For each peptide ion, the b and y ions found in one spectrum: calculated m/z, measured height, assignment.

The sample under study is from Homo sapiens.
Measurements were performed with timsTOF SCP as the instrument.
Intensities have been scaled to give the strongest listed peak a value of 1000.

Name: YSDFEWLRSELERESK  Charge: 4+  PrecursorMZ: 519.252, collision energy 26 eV
| 251.103 | 518 | "b2"
| 519.289 | 464 | "y4"
| 549.256 | 918 | "b8++"
| 623.841 | 1000 | "y10++"
| 716.881 | 818 | "y11++"
| 854.936 | 200 | "y13++"

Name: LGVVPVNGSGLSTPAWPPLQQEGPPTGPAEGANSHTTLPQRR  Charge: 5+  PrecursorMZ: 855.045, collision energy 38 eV
| 270.181 | 446 | "b3"
| 369.250 | 419 | "b4"
| 436.259 | 586 | "y7++"
| 466.302 | 371 | "b5"
| 548.305 | 538 | "y9++"
| 556.331 | 801 | "y4"
| 565.371 | 48 | "b6"
| 669.355 | 693 | "y12++"
| 817.922 | 1000 | "y15++"
| 846.432 | 602 | "y16++"
| 896.956 | 403 | "y17++"
| 945.482 | 118 | "y18++"
| 994.009 | 554 | "y19++"
| 1022.520 | 328 | "y20++"
| 1087.041 | 231 | "y21++"

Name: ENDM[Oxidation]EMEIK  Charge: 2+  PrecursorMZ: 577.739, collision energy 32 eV
| 244.093 | 708 | "b2"
| 260.197 | 956 | "y2"
| 389.239 | 474 | "y3"
| 520.280 | 1000 | "y4"
| 649.323 | 518 | "y5"
| 796.358 | 496 | "y6"
| 911.385 | 832 | "y7"
| 1025.428 | 153 | "y8"

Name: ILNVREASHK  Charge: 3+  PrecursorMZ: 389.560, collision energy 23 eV
| 286.145 | 68 | "y5++"
| 371.204 | 834 | "y3"
| 470.752 | 1000 | "y8++"
| 527.294 | 759 | "y9++"
| 571.283 | 384 | "y5"
| 596.388 | 414 | "b5"
| 826.453 | 338 | "y7"

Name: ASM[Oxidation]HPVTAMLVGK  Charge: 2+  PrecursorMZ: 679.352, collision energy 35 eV
| 303.203 | 400 | "y3"
| 306.112 | 229 | "b3"
| 416.287 | 771 | "y4"
| 443.171 | 619 | "b4"
| 540.224 | 1000 | "b5"
| 547.327 | 686 | "y5"
| 618.364 | 381 | "y6"
| 915.533 | 667 | "y9"
| 942.417 | 209 | "b9"
| 1052.592 | 333 | "y10"
| 1055.501 | 333 | "b10"
| 1154.570 | 400 | "b11"

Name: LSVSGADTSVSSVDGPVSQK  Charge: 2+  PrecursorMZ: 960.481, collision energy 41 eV
| 362.203 | 644 | "y3"
| 387.224 | 822 | "b4"
| 515.282 | 664 | "b6"
| 558.325 | 1000 | "y5"
| 615.346 | 366 | "y6"
| 730.373 | 287 | "y7"
| 731.357 | 594 | "b8"
| 829.441 | 257 | "y8"
| 916.473 | 931 | "y9"
| 917.457 | 555 | "b10"
| 1003.505 | 564 | "y10"
| 1004.490 | 535 | "b11"
| 1189.606 | 267 | "y12"

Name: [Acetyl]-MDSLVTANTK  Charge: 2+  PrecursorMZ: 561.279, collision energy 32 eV
| 289.085 | 541 | "b2"
| 362.203 | 248 | "y3"
| 376.117 | 414 | "b3"
| 433.241 | 567 | "y4"
| 489.201 | 469 | "b4"
| 534.288 | 437 | "y5"
| 588.270 | 261 | "b5"
| 633.357 | 1000 | "y6"
| 689.317 | 230 | "b6"
| 746.441 | 230 | "y7"
| 833.473 | 369 | "y8"
| 948.500 | 351 | "y9"

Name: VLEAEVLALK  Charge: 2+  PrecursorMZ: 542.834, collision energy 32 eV
| 331.234 | 740 | "y3"
| 342.202 | 634 | "b3"
| 413.239 | 687 | "b4"
| 444.318 | 756 | "y4"
| 542.282 | 618 | "b5"
| 543.386 | 603 | "y5"
| 641.350 | 344 | "b6"
| 672.429 | 763 | "y6"
| 743.466 | 1000 | "y7"
| 754.435 | 756 | "b7"
| 872.509 | 870 | "y8"
| 985.593 | 351 | "y9"

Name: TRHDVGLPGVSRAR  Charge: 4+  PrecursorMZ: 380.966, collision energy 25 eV
| 255.625 | 654 | "b4++"
| 371.720 | 865 | "y7++"
| 390.212 | 1000 | "b7++"
| 428.262 | 774 | "y8++"
| 510.242 | 737 | "b4"
| 588.358 | 887 | "y5"
| 645.379 | 496 | "y6"
| 666.332 | 594 | "b6"
| 742.432 | 609 | "y7"

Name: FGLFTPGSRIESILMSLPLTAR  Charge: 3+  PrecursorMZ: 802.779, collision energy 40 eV
| 318.181 | 756 | "b3"
| 557.341 | 563 | "y5"
| 757.457 | 471 | "y7"
| 807.404 | 1000 | "b8"
| 888.497 | 378 | "y8"
| 921.019 | 210 | "y17++"
| 971.543 | 622 | "y18++"
| 1001.581 | 723 | "y9"